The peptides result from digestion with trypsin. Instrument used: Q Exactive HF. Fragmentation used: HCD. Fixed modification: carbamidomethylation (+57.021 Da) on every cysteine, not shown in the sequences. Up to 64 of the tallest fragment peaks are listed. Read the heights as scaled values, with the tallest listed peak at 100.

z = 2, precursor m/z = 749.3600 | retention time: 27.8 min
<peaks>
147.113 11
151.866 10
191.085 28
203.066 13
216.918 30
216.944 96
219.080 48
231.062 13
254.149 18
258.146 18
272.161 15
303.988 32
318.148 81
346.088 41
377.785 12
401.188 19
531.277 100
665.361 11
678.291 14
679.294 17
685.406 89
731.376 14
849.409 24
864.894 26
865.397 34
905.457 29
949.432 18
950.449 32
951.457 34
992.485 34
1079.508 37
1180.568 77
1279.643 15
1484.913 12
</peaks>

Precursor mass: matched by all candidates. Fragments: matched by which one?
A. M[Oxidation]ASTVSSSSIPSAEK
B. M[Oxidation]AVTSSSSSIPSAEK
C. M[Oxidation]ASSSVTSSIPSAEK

It's B: M[Oxidation]AVTSSSSSIPSAEK.

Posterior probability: 99%
Annotation: y5 531.277 | b3 318.148 | y12 1180.568 | b2 219.080 | y10 992.485 | y9 905.457 | a2 191.085 | b4-18 401.188 | b3-64 254.149 | y2-18 258.146 | b10-18 949.432 | int(AVT) 272.161 | y13 1279.643 | y1 147.113